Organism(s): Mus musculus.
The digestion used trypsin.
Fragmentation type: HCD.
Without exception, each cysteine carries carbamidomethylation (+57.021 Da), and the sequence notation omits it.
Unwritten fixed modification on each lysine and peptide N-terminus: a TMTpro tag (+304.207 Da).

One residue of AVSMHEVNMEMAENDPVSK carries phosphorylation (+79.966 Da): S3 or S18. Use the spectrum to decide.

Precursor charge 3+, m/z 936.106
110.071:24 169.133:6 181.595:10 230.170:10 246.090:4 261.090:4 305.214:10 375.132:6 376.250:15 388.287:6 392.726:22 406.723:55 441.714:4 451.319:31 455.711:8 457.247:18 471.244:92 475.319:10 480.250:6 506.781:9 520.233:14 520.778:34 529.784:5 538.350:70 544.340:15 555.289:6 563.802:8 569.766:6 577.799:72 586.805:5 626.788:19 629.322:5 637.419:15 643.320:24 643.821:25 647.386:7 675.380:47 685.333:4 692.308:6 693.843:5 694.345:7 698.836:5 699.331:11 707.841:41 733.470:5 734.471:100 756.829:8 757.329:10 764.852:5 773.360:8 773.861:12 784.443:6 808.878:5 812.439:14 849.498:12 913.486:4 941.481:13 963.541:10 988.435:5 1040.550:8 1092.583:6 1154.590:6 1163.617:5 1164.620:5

The observation of y2 at 538.350, b8^2 at 626.788 and y4 at 734.471 is consistent with S3 and inconsistent with S18. The peptide is AVS(ph)MHEVNMEMAENDPVSK, with the modification on S3.

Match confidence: firm
Identified fragments:
- y1, 451.32
- y2, 538.35
- y3, 637.42
- y4, 734.47
- y5, 849.50
- y6, 963.54
- y7, 1092.58
- y8, 1163.62
- b1, 376.25
- b2, 475.32
- b4, 773.36
- b5^2, 455.71
- b6^2, 520.23
- b7^2, 569.77
- b8^2, 626.79
- b9^2, 692.31
- b10^2, 756.83
- b3-H3PO4, 544.34
- b4-H3PO4, 675.38
- b5-H3PO4, 812.44
- b5-H3PO4^2, 406.72
- b6-H3PO4, 941.48
- b6-H3PO4^2, 471.24
- b7-H3PO4, 1040.55
- b7-H3PO4^2, 520.78
- b8-H3PO4, 1154.59
- b8-H3PO4^2, 577.80
- b9-H3PO4^2, 643.32
- b10-H3PO4^2, 707.84
- b12-H3PO4^2, 808.88
- int NM, 246.09
- int ME, 261.09
- int NME, 375.13
- H immonium, 110.07
- tag ion, 305.21
- b9-H3PO4^2 isotope, 643.82
- b10^2 isotope, 757.33
- y8 isotope, 1164.62